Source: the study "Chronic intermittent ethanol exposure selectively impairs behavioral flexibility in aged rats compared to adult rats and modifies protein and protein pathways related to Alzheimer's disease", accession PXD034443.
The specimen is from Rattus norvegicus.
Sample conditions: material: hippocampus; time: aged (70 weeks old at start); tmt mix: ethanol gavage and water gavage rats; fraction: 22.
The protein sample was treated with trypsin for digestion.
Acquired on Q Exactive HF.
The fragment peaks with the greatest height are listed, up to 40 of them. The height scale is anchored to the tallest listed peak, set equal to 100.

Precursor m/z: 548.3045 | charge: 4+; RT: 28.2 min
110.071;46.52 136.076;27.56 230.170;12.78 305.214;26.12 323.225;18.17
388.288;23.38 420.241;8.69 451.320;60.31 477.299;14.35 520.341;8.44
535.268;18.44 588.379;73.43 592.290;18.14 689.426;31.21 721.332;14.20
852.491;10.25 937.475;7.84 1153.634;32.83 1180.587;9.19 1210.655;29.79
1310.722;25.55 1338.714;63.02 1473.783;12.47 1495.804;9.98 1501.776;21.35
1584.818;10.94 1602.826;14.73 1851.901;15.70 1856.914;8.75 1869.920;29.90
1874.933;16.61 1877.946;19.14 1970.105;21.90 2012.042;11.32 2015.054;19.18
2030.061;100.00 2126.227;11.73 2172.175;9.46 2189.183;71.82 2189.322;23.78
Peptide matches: {"[TMTpro]-DDGEK[TMTpro]GQYTHK[TMTpro]": 0.99}
Formula: C77[13C]21H155N19[15N]6O30 | Explained intensity: 54% | Bonds covered: 10 of 10 | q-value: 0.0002 | Protein: Phosphatidylinositol transfer protein alpha isoform (Pitpna, P16446) | Precursor neutral mass: 2189.189 Da | Stretches of unproven order: none
Peaks accounted for:
110.071	imm. H
136.076	imm. Y
305.214	whole tag
420.241	b1
451.320	y1
535.268	b2
588.379	y2
592.290	b3
689.426	y3
721.332	b4
852.491	y4
1153.634	b5
1210.655	b6
1310.722	a7
1338.714	b7
1473.783	a8
1501.776	b8
1584.818	b9-H2O
1602.826	b9